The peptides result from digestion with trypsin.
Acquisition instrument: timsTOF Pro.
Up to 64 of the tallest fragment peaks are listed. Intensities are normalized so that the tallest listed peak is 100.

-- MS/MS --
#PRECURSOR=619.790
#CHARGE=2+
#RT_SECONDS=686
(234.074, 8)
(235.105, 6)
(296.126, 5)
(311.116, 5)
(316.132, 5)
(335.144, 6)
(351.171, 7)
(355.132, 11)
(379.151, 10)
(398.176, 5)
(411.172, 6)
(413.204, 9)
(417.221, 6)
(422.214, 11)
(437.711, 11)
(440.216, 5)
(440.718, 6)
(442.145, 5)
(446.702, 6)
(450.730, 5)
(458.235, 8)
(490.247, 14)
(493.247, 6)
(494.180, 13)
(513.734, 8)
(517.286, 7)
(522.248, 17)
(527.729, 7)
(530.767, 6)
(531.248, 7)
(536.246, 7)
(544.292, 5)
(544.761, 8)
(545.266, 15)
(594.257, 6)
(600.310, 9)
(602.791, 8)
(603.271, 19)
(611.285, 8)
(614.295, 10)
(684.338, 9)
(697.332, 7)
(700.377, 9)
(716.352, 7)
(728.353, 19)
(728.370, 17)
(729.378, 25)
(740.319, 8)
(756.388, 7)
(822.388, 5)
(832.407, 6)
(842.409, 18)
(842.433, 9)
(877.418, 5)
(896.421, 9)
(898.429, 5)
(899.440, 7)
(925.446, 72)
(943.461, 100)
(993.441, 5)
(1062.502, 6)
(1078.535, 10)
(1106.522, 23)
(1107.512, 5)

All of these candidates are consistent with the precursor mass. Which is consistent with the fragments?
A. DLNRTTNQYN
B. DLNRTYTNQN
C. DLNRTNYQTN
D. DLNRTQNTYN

D, peptide DLNRTQNTYN. Compare the matched b and y ions: 6 for A, 4 for B, 5 for C and 8 for D.

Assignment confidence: secure
Fragment ions:
* 296.126 = y2
* 494.180 = y4-NH3
* 544.761 = b9-H2O 2+
* 600.310 = b5
* 611.285 = p-NH3 2+
* 700.377 = a6
* 728.370 = b6
* 740.319 = y6
* 842.409 = b7
* 896.421 = y7
* 925.446 = b8-H2O
* 943.461 = b8
* 993.441 = y8-NH3
* 1106.522 = b9